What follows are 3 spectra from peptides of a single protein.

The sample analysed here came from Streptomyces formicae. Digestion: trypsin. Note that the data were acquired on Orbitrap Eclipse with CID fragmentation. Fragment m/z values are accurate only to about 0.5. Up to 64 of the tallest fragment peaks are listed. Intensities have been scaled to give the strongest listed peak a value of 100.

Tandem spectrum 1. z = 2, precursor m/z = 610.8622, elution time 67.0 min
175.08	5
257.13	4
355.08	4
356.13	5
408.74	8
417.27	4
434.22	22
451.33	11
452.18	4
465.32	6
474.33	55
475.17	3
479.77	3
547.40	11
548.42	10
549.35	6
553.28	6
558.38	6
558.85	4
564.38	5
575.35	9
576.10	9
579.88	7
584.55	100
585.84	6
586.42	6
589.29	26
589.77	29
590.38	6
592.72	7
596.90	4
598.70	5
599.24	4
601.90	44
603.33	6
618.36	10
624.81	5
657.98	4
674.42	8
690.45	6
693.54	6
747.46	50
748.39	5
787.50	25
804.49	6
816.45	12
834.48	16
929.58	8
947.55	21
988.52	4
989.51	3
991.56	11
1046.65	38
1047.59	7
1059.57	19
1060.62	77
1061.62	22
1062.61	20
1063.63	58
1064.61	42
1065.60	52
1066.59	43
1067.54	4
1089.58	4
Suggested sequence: [TMTpro]-ELAESLVR
Certainty: almost certain, 99%
Ions assigned: 175.08 = y1 | 257.13 = y2-NH3 | 434.22 = b1 | 474.33 = y4 | 475.17 = y4 M+1 | 547.40 = b2 | 586.42 = y5-NH3 | 601.90 = precursor-H2O²⁺ | 603.33 = y5 | 618.36 = b3 | 674.42 = y6 | 747.46 = b4 | 748.39 = b4 M+1 | 787.50 = y7 | 816.45 = b5-H2O | 834.48 = b5 | 929.58 = b6-H2O | 947.55 = b6 | 1046.65 = b7 | 1047.59 = b7 M+1

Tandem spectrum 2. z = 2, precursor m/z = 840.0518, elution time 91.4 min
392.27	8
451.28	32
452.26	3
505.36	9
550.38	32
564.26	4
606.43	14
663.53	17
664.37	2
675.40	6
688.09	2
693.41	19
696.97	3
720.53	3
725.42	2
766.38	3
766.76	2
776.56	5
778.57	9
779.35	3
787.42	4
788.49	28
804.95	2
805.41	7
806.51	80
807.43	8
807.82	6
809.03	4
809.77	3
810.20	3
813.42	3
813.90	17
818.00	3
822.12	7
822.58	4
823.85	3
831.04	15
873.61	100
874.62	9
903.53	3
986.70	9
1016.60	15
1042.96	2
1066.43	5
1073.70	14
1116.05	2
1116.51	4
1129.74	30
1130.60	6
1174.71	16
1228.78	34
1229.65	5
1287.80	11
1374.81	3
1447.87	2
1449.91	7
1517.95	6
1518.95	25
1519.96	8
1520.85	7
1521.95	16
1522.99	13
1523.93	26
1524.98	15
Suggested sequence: [TMTpro]-SLTSLPLIVK[TMTpro]
Certainty: almost certain, 99%
Ions assigned: 392.27 = b1 | 451.28 = y1 | 452.26 = y1 M+1 | 505.36 = b2 | 550.38 = y2 | 606.43 = b3 | 663.53 = y3 | 664.37 = y3 M+1 | 675.40 = b4-H2O | 693.41 = b4 | 776.56 = y4 | 778.57 = a5 | 788.49 = b5-H2O | 806.51 = b5 | 807.43 = b5 M+1 | 831.04 = precursor-H2O²⁺ | 873.61 = y5 | 874.62 = y5 M+1 | 903.53 = b6 | 986.70 = y6 | 1016.60 = b7 | 1073.70 = y7 | 1129.74 = b8 | 1130.60 = b8 M+1 | 1174.71 = y8 | 1228.78 = b9 | 1229.65 = b9 M+1 | 1287.80 = y9

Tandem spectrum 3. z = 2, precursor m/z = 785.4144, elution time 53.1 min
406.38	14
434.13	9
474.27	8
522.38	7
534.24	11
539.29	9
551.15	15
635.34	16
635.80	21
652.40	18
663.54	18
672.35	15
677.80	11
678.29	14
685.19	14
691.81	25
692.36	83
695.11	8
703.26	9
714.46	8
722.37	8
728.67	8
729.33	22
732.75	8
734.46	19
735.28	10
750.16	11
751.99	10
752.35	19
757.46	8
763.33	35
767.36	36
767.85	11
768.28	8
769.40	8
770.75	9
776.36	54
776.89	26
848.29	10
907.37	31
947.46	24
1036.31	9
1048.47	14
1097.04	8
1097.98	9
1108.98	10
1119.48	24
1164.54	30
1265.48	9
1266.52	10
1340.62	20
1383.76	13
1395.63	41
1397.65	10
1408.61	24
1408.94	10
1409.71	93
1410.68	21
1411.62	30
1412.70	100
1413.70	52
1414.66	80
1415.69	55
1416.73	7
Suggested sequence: [TMTpro]-TQEANVTAFER
Certainty: almost certain, 99%
Ions assigned: 434.13 = y3-NH3 | 522.38 = y4 | 534.24 = b2 | 635.34 = a3 | 722.37 = y6 | 734.46 = b4 | 735.28 = b4 M+1 | 776.36 = precursor-H2O²⁺ | 848.29 = b5 | 907.37 = y8 | 947.46 = b6 | 1036.31 = y9 | 1048.47 = b7 | 1119.48 = b8 | 1164.54 = y10 | 1266.52 = b9 | 1395.63 = b10

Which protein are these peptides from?
Lactate 2-monooxygenase (KY5_0994, A0A291Q327).

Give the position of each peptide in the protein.
TQEANVTAFER (59-69), ELAESLVR (163-170), SLTSLPLIVK (255-264).

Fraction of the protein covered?
That is 29 of 391 residues, so 7%.